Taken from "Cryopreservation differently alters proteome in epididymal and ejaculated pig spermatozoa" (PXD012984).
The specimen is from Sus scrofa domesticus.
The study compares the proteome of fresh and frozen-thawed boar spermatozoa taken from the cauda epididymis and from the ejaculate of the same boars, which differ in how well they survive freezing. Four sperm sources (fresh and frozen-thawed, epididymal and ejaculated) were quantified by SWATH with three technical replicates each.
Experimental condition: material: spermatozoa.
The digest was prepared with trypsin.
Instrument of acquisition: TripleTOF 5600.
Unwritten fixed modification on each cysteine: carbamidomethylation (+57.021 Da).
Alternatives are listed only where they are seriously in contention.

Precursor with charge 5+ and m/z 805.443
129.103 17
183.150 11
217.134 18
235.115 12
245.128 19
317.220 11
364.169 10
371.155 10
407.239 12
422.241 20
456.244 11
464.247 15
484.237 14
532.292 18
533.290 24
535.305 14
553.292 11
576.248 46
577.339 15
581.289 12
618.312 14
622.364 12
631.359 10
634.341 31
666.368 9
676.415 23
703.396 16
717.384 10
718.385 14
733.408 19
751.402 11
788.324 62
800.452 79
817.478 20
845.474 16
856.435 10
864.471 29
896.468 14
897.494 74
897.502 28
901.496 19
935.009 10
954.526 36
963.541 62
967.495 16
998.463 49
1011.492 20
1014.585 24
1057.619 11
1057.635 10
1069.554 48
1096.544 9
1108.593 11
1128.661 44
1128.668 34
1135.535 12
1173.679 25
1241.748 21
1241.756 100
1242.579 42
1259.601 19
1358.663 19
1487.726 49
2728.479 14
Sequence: VKPHFHVVLAIPPLNLSCGKEYVELLDGPPGSEIIGK [high]
Modified residues: only the fixed ones | Bond coverage: 11 of 36 | Precursor neutral mass: 4022.179 Da | Residues whose order the peaks leave open: V1-V7, V8-L9, P12-E24, G31-I34, I35-K37
Interpreted peaks: 317.220 [y3], 703.396 [y7], 800.452 [y8], 897.502 [y9], 954.526 [y10], 1069.554 [y11], 845.474 [b7], 1057.635 [b9], 1128.668 [b10], 1241.748 [b11], 2728.479 [b24], 129.103 [y1-18], 817.478 [a7], 371.155 [internal PGSE], 422.241 [internal PPLN], 484.237 [internal PGSEI], 581.289 [internal PPGSEI], 618.312 [internal PHFHV], 717.384 [internal PHFHVV]